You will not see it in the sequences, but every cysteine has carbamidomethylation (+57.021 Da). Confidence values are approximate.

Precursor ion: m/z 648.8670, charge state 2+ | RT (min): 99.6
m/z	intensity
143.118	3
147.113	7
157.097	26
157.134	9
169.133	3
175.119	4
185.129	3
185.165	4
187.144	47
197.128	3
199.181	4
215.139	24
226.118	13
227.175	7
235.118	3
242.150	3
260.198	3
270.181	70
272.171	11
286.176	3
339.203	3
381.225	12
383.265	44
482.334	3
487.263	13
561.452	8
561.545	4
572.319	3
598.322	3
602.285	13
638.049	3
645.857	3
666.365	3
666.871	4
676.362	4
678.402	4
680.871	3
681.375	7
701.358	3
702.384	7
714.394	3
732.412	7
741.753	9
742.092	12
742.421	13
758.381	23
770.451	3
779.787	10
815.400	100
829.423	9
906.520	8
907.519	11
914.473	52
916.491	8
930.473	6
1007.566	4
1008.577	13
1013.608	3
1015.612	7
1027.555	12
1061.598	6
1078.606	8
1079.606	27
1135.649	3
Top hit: (carb)-LLLVGGVDQSPR [firm, 99%]
Calculated mass: 1295.7197 Da
Mass error: -0.2 ppm
Intensity explained: 51%
Interpreted peaks: y1 = 175.119, y2 = 272.171, y4 = 487.263, y5 = 602.285, y6 = 701.358, y7 = 758.381, y8 = 815.400, y9 = 914.473, y10 = 1027.555, b1 = 157.097, b2 = 270.181, b3 = 383.265, b4 = 482.334, LL-CO internal = 199.181, LL internal = 227.175

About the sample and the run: Sample source (organism): Homo sapiens. Recorded for this sample: strain: NB4; material: cells; medium: RPMI-1640; method: label-free nanoLC-MS/MS, Q Exactive, Top10 HCD. Peptides were fragmented with HCD.